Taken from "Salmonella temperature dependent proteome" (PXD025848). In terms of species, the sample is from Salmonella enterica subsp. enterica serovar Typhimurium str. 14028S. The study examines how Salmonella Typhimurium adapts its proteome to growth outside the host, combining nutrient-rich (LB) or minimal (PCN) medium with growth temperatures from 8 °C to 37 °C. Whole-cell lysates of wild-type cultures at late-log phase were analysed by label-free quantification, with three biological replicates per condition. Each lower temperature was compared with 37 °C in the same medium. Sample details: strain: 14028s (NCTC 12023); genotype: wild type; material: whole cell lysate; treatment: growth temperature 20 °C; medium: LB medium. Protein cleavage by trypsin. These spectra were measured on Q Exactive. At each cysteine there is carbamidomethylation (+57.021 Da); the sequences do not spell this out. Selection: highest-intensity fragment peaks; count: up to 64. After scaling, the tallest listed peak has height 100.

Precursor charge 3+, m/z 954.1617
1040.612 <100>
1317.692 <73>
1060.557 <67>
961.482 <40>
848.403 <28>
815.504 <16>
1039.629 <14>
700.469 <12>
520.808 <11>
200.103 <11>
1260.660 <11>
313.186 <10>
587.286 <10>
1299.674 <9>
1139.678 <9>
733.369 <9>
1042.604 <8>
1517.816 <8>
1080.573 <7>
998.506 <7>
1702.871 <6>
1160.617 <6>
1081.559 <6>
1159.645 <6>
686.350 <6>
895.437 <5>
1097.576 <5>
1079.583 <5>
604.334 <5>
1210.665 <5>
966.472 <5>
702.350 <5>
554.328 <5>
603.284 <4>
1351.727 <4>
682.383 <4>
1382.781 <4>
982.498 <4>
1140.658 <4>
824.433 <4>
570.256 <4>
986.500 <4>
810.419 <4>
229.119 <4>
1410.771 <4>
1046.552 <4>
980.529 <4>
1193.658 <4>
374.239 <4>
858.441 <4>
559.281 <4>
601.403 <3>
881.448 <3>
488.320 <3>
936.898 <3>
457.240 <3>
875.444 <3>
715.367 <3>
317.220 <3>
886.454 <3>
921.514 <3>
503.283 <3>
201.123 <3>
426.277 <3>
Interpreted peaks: 317.220 [y3 +GLK], 374.239 [y4 +G], 503.283 [y5 +E], 604.334 [y6 +T], 733.369 [y7 +E], 848.403 [y8 +D], 961.482 [y9 +I], 1060.557 [y10 +V], 1260.660 [y12 +TV], 1317.692 [y13 +G], 1517.816 [y15 +SI], 1702.871 [y17 +GQ], 229.119 [b2 +VE], 603.284 [b5 +M(+15.99)NL], 702.350 [b6 +V], 715.367 [y7-H2O], 1299.674 [y13-H2O], 201.123 [a2], 200.103 [internal AQ]
Assignment: VEM(+15.99)NLVTAQGVGQSIGTVVIDETEGGLK - 0.99
Modifications: oxidation on M3
Monoisotopic mass: 2859.4536 Da
Matched intensity: 46%
Bond coverage: 15 of 27
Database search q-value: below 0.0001
Observed mass: 2859.463 Da
Order not fixed by the main ion series: V1-E2, M3-L5, T7-V11, G12-Q13, S14-I15, T17-V18, G26-K28